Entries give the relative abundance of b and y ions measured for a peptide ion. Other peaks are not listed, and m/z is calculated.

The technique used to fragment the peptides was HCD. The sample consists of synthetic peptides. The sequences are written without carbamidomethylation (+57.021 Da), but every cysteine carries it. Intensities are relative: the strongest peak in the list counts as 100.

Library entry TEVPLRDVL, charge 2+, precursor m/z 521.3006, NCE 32
132.102/3.0 <y1>
231.098/73.0 <b2>
330.166/4.0 <b3>
356.721/16.0 <y6 2+>
406.255/1.0 <y7 2+>
502.298/2.0 <y4>
615.382/4.0 <y5>
712.435/100.0 <y6>
811.504/25.0 <y7>
910.499/2.0 <b8>
940.546/1.0 <y8>

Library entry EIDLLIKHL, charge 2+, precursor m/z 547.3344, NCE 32
132.102/13.0 <y1>
243.134/17.0 <b2>
269.161/100.0 <y2>
312.216/5.0 <y5 2+>
358.161/25.0 <b3>
368.758/15.0 <y6 2+>
397.256/51.0 <y3>
426.271/21.0 <y7 2+>
471.245/13.0 <b4>
481.787/13.0 <b8 2+>
482.813/7.0 <y8 2+>
510.340/53.0 <y4>
584.329/8.0 <b5>
623.424/49.0 <y5>
736.508/21.0 <y6>
851.535/68.0 <y7>

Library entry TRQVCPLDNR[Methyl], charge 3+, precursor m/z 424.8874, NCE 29
189.135/7.0 <y1>
193.611/2.0 <b3 2+>
243.145/4.0 <b4 2+>
258.156/5.0 <b2>
303.178/47.0 <y2>
314.674/21.0 <y5 2+>
323.160/4.0 <b5 2+>
371.687/2.0 <b6 2+>
386.215/27.0 <b3>
394.690/2.0 <y6 2+>
418.204/34.0 <y3>
485.283/65.0 <b4>
531.289/17.0 <y4>
628.341/100.0 <y5>
645.314/24.0 <b5>
788.372/4.0 <y6>

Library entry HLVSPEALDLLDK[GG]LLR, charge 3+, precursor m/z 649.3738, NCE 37
175.119/25.0 <y1>
251.150/37.0 <b2>
267.655/2.0 <b5 2+>
288.203/21.0 <y2>
322.216/2.0 <y4 2+>
332.177/5.0 <b6 2+>
350.219/18.0 <b3>
367.695/11.0 <b7 2+>
401.287/15.0 <y3>
424.237/4.0 <b8 2+>
436.272/6.0 <y6 2+>
437.251/37.0 <b4>
643.425/47.0 <y4>
663.346/62.0 <b6>
734.383/75.0 <b7>
758.452/100.0 <y5>
847.467/8.0 <b8>
848.486/2.0 <y14 2+>
871.536/83.0 <y6>
962.494/55.0 <b9>
984.620/40.0 <y7>
1075.578/11.0 <b10>
1099.647/67.0 <y8>
1212.731/15.0 <y9>
1283.768/8.0 <y10>
1412.811/2.0 <y11>

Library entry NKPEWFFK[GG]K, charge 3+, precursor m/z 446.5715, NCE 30
147.113/100.0 <y1>
243.145/61.0 <b2>
328.164/10.0 <b5 2+>
340.198/39.0 <b3>
389.251/69.0 <y2>
469.241/62.0 <b4>
536.319/77.0 <y3>
548.285/17.0 <y7 2+>
612.332/62.0 <y8 2+>
655.320/56.0 <b5>
683.388/30.0 <y4>
802.388/13.0 <b6>
869.467/31.0 <y5>

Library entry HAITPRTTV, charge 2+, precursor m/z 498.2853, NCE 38
110.071/100.0 <H immonium>
209.103/57.0 <b2>
219.134/1.0 <y2>
322.187/5.0 <b3>
423.235/2.0 <b4>
439.746/2.0 <b8 2+>
476.283/1.0 <y4>
573.336/15.0 <y5>
674.383/16.0 <y6>
787.467/50.0 <y7>
858.504/60.0 <y8>

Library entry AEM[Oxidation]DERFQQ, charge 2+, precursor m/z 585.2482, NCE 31
147.076/67.0 <y1>
201.087/61.0 <b2>
348.122/17.0 <b3>
578.305/34.0 <y4>
707.347/68.0 <y5>
748.293/22.0 <b6>
822.374/100.0 <y6>
969.409/70.0 <y7>
1023.420/33.0 <b8>

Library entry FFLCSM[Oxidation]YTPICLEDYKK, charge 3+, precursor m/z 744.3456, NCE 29
147.113/10.0 <y1>
275.208/9.0 <y2>
295.144/76.0 <b2>
408.228/12.0 <b3>
438.271/15.0 <y3>
478.231/9.0 <y7 2+>
553.298/13.0 <y4>
568.259/4.0 <b4>
583.300/35.0 <y9 2+>
633.824/6.0 <y10 2+>
682.341/15.0 <y5>
715.355/2.0 <y11 2+>
788.873/4.0 <y12 2+>
795.425/17.0 <y6>
802.326/12.0 <b6>
832.389/17.0 <y13 2+>
912.404/26.0 <y14 2+>
955.455/49.0 <y7>
965.390/6.0 <b7>
968.946/28.0 <y15 2+>
1042.480/4.0 <y16 2+>
1066.437/3.0 <b8>
1068.539/9.0 <y8>
1165.592/100.0 <y9>
1266.640/16.0 <y10>
1429.703/8.0 <y11>
1663.771/3.0 <y13>